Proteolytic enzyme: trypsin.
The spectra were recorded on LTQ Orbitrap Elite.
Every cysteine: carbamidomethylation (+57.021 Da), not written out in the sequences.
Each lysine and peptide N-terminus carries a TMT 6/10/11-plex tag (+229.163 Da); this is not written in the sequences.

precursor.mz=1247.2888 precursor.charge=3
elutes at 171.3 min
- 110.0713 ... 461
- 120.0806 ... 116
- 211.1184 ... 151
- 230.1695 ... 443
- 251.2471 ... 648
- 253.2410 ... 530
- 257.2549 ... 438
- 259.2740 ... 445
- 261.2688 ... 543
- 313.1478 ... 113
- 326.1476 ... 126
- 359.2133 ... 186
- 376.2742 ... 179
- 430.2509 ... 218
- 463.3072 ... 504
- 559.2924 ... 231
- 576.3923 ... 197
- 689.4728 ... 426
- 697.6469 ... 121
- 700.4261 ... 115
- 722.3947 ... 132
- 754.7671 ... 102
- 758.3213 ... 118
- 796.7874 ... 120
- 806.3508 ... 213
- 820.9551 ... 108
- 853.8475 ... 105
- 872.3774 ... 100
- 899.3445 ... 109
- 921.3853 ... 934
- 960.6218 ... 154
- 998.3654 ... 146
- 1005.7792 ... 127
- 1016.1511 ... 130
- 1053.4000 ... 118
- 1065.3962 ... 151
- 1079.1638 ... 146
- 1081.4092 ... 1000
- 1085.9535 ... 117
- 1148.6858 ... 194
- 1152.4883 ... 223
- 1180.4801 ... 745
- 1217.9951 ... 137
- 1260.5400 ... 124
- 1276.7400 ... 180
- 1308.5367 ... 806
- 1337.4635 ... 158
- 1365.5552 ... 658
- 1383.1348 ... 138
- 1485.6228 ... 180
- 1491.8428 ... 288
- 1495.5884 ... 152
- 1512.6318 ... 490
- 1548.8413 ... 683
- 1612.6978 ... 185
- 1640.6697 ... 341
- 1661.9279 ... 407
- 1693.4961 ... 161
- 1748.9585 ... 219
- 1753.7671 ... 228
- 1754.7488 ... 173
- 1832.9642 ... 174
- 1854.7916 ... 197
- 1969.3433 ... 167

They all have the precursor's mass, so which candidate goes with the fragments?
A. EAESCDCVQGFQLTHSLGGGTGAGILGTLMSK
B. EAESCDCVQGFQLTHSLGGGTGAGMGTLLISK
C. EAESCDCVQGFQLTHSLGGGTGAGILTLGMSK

It's B: EAESCDCVQGFQLTHSLGGGTGAGMGTLLISK.

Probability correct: 0.99
Fragment annotation: 110.0713 = imm(H), 120.0806 = imm(F), 230.1695 = cleaved tag, 326.1476 = internal-THS, 359.2133 = b1, 376.2742 = y1, 430.2509 = b2, 463.3072 = y2, 559.2924 = b3, 576.3923 = y3, 689.4728 = y4, 806.3508 = b5, 921.3853 = b6, 960.6218 = y7, 1081.4092 = b7, 1148.6858 = y9, 1152.4883 = a8, 1180.4801 = b8, 1276.7400 = y11, 1308.5367 = b9, 1365.5552 = b10, 1491.8428 = y14, 1495.5884 = b11-NH3, 1512.6318 = b11, 1548.8413 = y15, 1612.6978 = a12, 1640.6697 = b12, 1661.9279 = y16, 1748.9585 = y17, 1753.7671 = b13, 1854.7916 = b14